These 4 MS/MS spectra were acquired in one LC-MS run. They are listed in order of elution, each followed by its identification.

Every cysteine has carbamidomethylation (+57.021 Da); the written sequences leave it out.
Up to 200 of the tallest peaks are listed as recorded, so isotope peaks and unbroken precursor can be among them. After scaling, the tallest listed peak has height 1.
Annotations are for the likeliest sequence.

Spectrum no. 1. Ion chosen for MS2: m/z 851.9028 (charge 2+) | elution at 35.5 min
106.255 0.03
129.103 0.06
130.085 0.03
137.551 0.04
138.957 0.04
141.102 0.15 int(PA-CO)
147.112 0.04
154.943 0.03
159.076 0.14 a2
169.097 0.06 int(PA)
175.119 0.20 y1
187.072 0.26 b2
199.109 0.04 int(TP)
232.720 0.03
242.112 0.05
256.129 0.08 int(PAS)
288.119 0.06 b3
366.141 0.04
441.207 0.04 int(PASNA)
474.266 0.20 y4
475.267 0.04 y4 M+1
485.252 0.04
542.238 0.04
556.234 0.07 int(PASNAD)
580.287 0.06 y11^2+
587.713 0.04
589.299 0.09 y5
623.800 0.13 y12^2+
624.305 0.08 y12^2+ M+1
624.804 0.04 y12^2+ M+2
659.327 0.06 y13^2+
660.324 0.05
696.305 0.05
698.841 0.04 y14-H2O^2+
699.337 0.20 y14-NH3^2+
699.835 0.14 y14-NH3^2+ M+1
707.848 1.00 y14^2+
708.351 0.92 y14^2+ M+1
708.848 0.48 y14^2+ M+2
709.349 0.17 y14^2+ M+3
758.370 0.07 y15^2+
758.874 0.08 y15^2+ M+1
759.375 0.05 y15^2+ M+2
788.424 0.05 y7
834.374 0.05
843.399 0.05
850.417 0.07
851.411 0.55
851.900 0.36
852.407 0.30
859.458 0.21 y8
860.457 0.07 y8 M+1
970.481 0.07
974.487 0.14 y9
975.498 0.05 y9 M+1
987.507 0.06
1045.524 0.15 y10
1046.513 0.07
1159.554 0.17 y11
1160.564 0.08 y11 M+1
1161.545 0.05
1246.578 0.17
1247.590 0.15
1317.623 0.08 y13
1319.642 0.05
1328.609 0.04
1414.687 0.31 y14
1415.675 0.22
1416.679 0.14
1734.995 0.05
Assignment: DATPASNADAAKDEAVR at M+1 [firm, 99%]

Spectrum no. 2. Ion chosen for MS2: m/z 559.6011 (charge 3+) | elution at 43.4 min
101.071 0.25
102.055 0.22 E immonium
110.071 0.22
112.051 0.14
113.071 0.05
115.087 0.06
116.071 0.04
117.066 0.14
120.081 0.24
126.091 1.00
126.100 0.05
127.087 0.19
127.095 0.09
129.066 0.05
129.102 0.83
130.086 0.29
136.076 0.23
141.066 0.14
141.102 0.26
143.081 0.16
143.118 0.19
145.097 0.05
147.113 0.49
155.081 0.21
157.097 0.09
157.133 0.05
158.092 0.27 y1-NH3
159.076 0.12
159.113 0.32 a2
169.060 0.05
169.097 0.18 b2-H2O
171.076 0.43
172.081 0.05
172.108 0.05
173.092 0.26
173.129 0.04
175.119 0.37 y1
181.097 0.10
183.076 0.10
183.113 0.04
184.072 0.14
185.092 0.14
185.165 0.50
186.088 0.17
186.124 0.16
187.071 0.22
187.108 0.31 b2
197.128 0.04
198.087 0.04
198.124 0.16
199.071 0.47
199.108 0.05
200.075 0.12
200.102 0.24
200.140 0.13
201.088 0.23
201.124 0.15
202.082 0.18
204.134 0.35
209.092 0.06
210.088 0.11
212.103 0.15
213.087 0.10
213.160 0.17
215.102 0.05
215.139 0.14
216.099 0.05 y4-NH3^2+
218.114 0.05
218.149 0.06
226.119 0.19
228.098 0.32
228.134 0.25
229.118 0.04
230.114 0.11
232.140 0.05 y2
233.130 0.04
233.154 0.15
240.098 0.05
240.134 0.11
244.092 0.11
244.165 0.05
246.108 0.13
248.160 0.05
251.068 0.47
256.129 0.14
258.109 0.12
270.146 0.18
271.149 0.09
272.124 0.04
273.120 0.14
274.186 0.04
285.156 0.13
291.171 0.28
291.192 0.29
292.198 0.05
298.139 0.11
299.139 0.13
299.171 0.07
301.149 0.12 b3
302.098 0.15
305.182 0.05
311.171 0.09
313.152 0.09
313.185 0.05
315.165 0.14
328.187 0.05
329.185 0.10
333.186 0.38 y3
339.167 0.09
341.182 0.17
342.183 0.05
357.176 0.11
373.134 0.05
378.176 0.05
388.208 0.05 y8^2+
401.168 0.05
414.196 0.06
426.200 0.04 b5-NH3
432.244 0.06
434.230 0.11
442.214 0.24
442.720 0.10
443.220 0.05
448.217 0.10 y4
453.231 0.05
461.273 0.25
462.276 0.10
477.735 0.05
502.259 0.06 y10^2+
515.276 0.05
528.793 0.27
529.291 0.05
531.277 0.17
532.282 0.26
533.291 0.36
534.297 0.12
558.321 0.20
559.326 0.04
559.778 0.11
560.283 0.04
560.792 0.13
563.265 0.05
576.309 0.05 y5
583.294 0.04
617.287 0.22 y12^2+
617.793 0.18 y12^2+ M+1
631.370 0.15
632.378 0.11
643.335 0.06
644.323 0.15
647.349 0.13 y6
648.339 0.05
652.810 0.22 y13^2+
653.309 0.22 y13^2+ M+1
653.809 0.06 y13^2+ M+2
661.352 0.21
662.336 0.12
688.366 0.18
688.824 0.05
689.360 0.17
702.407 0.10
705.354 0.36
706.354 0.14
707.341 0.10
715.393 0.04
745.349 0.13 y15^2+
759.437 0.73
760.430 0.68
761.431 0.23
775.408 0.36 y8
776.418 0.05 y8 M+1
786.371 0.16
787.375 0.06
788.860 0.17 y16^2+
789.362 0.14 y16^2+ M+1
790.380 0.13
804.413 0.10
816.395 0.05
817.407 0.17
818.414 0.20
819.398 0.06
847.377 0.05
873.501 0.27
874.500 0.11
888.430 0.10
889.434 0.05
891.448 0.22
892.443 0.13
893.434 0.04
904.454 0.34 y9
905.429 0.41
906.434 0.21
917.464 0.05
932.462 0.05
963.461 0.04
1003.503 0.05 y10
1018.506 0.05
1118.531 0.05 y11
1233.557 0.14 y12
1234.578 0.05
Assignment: VSNAADDVEGAAKDTGR at M+1 [firm, 99%]

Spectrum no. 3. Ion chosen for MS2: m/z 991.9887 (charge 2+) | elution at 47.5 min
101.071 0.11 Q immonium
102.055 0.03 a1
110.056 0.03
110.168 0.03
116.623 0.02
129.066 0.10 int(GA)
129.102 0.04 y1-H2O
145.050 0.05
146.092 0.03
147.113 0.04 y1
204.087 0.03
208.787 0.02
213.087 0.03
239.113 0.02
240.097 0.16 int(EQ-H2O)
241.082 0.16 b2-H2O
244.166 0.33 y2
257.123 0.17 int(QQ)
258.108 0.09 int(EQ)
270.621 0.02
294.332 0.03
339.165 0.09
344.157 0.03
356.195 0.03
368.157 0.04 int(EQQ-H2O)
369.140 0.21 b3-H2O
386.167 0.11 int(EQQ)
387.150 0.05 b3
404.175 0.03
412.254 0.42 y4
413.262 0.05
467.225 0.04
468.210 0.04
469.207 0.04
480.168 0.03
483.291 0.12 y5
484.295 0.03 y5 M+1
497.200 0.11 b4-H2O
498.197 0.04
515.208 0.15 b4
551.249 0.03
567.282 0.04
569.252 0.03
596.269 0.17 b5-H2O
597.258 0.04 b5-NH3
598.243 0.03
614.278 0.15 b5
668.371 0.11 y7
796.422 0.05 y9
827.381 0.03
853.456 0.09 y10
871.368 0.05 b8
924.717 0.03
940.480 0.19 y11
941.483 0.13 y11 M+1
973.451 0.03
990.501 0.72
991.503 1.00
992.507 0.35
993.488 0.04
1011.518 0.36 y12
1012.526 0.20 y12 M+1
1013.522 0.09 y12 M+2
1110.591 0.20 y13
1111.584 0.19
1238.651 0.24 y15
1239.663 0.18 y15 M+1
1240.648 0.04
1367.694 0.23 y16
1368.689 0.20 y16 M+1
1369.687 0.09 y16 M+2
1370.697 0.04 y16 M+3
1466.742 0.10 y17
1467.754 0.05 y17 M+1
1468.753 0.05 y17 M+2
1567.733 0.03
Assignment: EEQQVEGAVASGGAGQAPAPK at M+2 [good, 95%]

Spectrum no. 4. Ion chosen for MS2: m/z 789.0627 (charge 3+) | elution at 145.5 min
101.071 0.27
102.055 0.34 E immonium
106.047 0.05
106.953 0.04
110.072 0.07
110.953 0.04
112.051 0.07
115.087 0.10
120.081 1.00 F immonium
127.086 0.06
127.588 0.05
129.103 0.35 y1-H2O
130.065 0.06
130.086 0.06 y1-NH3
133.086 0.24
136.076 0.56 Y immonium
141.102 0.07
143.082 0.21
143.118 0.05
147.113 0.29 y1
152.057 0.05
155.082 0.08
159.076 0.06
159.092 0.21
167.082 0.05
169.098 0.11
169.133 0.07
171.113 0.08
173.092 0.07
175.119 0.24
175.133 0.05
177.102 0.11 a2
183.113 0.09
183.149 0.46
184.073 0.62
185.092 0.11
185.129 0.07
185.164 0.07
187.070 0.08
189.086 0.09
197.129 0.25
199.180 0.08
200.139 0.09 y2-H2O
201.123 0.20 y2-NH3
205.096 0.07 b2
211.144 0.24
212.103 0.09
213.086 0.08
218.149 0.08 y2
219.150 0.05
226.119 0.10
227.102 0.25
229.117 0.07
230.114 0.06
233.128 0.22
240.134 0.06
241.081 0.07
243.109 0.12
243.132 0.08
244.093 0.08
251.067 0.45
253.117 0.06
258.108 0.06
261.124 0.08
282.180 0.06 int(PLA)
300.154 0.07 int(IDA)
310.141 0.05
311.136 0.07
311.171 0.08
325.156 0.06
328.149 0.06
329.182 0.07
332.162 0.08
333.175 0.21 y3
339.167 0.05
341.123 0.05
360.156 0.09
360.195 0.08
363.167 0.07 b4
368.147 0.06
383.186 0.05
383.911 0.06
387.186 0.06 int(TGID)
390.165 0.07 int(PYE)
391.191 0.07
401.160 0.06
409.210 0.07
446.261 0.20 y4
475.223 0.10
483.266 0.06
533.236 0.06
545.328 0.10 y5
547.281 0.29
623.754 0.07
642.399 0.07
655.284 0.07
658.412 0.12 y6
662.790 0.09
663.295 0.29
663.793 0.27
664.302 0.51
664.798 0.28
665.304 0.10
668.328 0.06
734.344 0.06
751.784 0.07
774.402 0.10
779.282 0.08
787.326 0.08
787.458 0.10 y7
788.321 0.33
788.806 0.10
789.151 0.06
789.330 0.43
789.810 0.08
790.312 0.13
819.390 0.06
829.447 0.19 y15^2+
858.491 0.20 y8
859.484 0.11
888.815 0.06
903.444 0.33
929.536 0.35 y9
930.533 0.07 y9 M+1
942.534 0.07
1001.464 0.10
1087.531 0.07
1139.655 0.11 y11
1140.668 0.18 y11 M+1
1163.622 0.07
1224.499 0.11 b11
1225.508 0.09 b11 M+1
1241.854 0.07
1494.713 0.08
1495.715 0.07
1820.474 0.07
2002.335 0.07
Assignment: GFTGIDDPYEEPLAAELVIDAK at M+2 [firm, 99%]

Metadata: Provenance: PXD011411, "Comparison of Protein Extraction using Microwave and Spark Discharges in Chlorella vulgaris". Source species: Chlorella vulgaris. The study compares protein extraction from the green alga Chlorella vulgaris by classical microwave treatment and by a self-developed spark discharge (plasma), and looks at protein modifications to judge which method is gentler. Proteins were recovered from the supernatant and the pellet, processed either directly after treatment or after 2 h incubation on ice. Experimental condition: material: whole cells; treatment: spark discharge; extract: pellet; time: directly processed. Cleaved with trypsin. The peptide ions were fragmented by HCD; the mass spectrometer was Q Exactive.